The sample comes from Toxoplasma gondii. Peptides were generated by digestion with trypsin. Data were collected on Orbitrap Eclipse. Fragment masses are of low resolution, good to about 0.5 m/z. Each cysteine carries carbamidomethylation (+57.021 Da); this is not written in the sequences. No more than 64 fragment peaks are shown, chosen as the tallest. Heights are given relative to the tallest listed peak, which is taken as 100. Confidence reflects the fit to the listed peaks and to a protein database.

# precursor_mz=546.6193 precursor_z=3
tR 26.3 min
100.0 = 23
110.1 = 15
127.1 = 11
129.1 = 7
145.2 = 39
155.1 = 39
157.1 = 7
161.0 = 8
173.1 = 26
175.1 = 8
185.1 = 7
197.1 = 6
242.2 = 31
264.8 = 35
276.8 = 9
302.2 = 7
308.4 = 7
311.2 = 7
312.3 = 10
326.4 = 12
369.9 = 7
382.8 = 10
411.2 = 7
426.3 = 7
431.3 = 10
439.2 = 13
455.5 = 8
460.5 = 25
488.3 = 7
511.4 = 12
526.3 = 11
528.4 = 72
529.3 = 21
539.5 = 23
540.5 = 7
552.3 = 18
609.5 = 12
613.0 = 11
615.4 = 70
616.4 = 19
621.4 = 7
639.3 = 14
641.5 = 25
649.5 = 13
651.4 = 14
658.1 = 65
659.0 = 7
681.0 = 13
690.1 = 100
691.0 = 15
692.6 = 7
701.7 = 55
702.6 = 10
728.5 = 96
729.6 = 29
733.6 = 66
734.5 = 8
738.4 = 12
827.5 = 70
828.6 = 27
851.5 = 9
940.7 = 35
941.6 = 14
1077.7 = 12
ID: ATSPGM(ox)HLVLSPQQR, probability 0.99
Mods: oxidation on M6 | Precursor error: +0.3 ppm | Backbone bonds with an ion: 12 of 14 | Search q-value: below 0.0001 | Source protein: Uncharacterized protein (TGME49_244470, S8GFE9) | Location: 531-545 | Measured neutral mass: 1636.836 Da
Peak assignments: y12^2 at 690.1, y6 at 728.5, y4 at 528.4, y5 at 615.4, y7 at 827.5, y13^2 at 733.6, a2 at 145.2, b2-H2O at 155.1, y4^2 at 264.8, y8 at 940.7, b3-H2O at 242.2, y6 isotope at 729.6, y7 isotope at 828.6, b2 at 173.1, y11^2 at 641.5, y12^3 at 460.5, y9^2 at 539.5, y4 isotope at 529.3, y5 isotope at 616.4, imm. H at 110.1, y8 isotope at 941.6, y12-H2O^2 at 681.0, y9 at 1077.7, y4-NH3 at 511.4, y10^2 at 613.0, y3 at 431.3, y1 at 175.1, y1-H2O at 157.1, y5^2 at 308.4